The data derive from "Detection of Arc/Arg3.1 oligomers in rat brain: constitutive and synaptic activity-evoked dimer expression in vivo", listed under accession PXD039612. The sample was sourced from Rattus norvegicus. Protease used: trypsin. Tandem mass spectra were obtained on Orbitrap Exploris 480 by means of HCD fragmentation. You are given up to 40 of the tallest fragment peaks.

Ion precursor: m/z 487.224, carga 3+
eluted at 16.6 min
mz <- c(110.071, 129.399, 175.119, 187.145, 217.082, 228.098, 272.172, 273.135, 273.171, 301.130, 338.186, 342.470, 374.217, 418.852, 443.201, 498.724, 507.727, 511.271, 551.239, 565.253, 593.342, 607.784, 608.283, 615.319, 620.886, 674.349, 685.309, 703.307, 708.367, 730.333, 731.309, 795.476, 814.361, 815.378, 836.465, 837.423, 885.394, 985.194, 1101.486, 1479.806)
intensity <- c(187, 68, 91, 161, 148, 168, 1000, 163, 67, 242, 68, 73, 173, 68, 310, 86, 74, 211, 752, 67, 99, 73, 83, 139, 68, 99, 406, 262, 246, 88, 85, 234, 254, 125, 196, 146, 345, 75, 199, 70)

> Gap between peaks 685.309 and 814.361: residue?
Gap of 129.052 observed, consistent with residue mass 129.043 for glutamate (E).

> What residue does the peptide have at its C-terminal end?
Arginine, R.

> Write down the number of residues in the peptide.
13 residues long.

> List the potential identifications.
GSTISEAEC(pam)HQAR [90%]

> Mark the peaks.
Imm-H (110.07) | y_1 (175.12) | internal-SE (217.08) | b_3-H2O (228.10) | y_3 (374.22) | y_7++ (443.20) | y_8-H2O++ (498.72) | y_8++ (507.73) | y_4 (511.27) | y_9++ (551.24) | y_10++ (607.78) | y_10++ 13C (608.28) | y_5 (685.31) | prec++ (730.33) | y_6 (814.36) | y_7 (885.39) | y_9 (1101.49)

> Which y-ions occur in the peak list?
y1, y3, y4, y5, y6, y7, y8, y9 and y10.

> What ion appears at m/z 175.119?
Ion: y_1. m/z: 175.119. Corresponds to the last residue (R), charge 1+.

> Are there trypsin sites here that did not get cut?
There are none.

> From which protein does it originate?
PHD finger protein 24 (Phf24, A0A8I6GMB9), residues 308 to 320.